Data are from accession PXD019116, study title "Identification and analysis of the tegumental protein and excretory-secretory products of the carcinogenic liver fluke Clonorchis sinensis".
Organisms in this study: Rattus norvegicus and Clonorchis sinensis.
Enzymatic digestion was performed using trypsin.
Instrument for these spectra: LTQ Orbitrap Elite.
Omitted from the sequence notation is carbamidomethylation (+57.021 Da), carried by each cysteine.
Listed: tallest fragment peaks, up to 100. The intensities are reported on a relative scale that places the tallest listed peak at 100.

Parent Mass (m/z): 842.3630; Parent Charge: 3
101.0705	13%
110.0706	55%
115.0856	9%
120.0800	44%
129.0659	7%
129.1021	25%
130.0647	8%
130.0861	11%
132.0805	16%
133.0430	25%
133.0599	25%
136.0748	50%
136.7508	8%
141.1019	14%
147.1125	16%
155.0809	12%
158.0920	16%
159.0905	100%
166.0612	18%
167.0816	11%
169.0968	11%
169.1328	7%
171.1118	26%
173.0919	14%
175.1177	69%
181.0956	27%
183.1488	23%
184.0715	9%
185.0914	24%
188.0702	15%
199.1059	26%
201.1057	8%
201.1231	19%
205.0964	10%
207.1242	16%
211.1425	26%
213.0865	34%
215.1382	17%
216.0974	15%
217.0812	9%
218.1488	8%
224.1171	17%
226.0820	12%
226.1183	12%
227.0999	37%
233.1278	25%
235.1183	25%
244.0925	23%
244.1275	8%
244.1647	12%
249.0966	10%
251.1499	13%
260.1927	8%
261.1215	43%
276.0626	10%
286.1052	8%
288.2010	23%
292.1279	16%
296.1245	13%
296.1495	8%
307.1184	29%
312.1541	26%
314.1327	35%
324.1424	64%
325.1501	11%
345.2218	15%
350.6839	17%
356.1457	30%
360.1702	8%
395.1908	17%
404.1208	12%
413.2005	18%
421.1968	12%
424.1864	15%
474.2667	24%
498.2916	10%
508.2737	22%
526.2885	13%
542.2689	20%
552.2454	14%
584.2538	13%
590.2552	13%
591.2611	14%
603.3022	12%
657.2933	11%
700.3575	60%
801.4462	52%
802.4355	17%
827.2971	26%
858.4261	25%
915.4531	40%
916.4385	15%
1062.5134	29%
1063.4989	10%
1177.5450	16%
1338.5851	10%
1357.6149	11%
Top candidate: WHPYYQCDPTDFGGTPEEVAR (99%)
Mass error: -3.2 ppm; Share of listed intensity explained: 44%; Bond coverage: 12 of 20; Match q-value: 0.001; Precursor neutral mass: 2524.067 Da; Order not fixed by the main ion series: W1-H2, Y5-T10, G14-T15, V19-A20
Assignments: 101.0705 is immonium Q; 110.0706 is immonium H; 120.0800 is immonium F; 133.0430 is immonium C(cam); 136.0748 is immonium Y; 158.0920 is y(1)-NH3; 159.0905 is immonium W; 175.1177 is y(1); 216.0974 is int(GGT); 296.1245 is int(DPT-H2O); 296.1495 is a(2); 314.1327 is int(DPT); 324.1424 is b(2); 345.2218 is y(3); 350.6839 is y(6)++; 356.1457 is int(PEE); 404.1208 is int(QCD); 421.1968 is b(3); 424.1864 is int(PYY); 474.2667 is y(4); 552.2454 is int(PYYQ); 584.2538 is b(4); 603.3022 is y(5); 700.3575 is y(6); 827.2971 is int(PYYQCD); 858.4261 is y(8); 915.4531 is y(9); 1062.5134 is y(10); 1177.5450 is y(11); 1357.6149 is y(13)-H2O